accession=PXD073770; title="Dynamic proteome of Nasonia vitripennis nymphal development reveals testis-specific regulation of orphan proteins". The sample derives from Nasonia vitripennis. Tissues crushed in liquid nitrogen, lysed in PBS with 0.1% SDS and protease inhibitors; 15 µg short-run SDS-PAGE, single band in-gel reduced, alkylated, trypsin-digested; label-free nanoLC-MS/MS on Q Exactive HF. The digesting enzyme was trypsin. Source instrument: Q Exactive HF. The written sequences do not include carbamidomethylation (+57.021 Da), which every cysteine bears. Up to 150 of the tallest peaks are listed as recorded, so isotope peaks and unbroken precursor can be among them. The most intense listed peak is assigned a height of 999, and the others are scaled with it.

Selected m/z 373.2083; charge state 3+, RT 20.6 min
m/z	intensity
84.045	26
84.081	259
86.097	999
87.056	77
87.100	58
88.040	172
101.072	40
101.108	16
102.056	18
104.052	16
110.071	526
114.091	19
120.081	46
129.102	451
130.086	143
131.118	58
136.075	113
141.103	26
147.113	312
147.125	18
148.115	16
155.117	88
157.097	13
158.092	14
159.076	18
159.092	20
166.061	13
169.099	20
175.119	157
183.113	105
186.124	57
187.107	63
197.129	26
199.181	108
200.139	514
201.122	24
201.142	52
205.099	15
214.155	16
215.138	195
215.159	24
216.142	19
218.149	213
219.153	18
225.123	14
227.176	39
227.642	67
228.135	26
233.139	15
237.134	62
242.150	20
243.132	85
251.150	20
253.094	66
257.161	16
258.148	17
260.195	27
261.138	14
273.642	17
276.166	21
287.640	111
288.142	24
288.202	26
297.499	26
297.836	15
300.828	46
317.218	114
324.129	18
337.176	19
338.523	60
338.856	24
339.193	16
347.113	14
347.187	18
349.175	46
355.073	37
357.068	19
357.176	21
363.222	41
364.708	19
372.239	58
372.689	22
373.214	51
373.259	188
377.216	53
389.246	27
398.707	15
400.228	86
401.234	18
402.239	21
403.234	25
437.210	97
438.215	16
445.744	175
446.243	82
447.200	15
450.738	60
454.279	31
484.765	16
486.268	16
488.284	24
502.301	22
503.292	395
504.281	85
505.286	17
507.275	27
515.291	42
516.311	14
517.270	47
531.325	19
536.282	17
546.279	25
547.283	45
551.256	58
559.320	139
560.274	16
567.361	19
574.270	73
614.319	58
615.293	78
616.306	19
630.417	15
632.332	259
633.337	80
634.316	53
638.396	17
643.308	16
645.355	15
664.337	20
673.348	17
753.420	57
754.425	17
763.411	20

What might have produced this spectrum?
NIHDALHVAK
Estimated confidence: 99%

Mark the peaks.
84.081 -> immonium K-NH3, 86.097 -> immonium L/I, 87.056 -> a1, 87.100 -> immonium L/I isotope, 88.040 -> immonium D, 101.108 -> immonium K, 110.071 -> immonium H, 129.102 -> y1-H2O, 130.086 -> y1-NH3, 147.113 -> y1, 148.115 -> y1 isotope, 200.139 -> a2, 201.122 -> y2-NH3, 201.142 -> a2 isotope, 218.149 -> y2, 219.153 -> y2 isotope, 227.642 -> y4 2+, 228.135 -> b2, 237.134 -> int. HV, 251.150 -> int. IH, 253.094 -> int. HD, 297.499 -> y8 3+, 297.836 -> y8 3+ isotope, 317.218 -> y3, 324.129 -> int. HDA, 377.216 -> y7 2+, 437.210 -> int. IHDA, 438.215 -> int. IHDA isotope, 445.744 -> y8 2+, 446.243 -> y8 2+ isotope, 450.738 -> b8 2+, 454.279 -> y4, 551.256 -> b5, 567.361 -> y5, 638.396 -> y6, 664.337 -> b6, 753.420 -> y7, 754.425 -> y7 isotope